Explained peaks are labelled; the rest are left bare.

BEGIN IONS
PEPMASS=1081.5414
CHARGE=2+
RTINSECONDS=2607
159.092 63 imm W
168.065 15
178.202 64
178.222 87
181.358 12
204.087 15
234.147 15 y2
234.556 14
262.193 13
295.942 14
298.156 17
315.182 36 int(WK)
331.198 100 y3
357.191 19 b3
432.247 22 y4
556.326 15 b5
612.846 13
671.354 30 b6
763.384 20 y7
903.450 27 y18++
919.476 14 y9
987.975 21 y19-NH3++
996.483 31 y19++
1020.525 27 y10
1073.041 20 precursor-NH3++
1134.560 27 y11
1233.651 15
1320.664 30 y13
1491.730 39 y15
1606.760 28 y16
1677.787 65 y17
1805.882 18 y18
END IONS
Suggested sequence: VAWKADGNSVNTGVETTTPSK
Certainty: 0.99
Mods: none
Chemical formula: C92H148N26O34
Monoisotopic mass: 2161.0651 Da
Share of listed intensity explained: 71%
Order taken from the database: V1-A2, G7-N8, S9-V10, G13-V14, E15-T17, S20-K21

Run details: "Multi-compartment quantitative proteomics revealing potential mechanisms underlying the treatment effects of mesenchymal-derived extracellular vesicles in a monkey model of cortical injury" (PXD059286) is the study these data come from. Sample species: Macaca mulatta. Conditions of this sample: material: depleted plasma; health: cortical injury of primary motor cortex; time: 14 days after injury (before second infusion). The proteins were cleaved with trypsin. Mass spectrometer Orbitrap Fusion Lumos, fragmentation HCD.